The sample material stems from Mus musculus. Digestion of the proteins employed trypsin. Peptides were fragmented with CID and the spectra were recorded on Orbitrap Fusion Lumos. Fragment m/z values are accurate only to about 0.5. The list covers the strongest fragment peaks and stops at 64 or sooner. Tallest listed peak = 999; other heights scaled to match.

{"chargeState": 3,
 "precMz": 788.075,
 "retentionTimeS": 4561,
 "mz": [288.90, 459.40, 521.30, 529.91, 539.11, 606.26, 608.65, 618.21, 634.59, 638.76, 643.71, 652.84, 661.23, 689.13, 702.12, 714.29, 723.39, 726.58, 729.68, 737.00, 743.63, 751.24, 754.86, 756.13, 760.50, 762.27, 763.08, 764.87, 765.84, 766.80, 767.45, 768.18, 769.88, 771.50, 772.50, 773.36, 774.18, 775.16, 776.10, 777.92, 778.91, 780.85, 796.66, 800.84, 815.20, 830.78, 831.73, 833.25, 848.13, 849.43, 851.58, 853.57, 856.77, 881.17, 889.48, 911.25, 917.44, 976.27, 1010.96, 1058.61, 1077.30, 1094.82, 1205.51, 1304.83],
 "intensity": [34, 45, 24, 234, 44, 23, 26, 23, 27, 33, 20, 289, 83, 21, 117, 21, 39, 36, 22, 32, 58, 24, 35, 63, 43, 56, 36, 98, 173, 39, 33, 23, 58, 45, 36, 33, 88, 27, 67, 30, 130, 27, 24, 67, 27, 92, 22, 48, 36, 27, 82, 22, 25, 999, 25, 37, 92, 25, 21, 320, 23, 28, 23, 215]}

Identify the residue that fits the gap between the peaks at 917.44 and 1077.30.
The gap amounts to 159.86; the matching residue is cysteine (C) with carbamidomethylation at residue mass 160.03.

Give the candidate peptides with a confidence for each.
(tmt)-LGGMETVC(cam)QVPQATPEFLR - 99%

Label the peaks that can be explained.
y5 at 661.23, y6 at 762.27, y7 at 833.25, y9 at 1058.61, y9^2 at 529.91, y12^2 at 723.39, b7 at 917.44, b8 at 1077.30, b9 at 1205.51, b10 at 1304.83, b10^2 at 652.84, b12^2 at 765.84, b13^2 at 800.84, b14^2 at 851.58, y6 iso1 at 763.08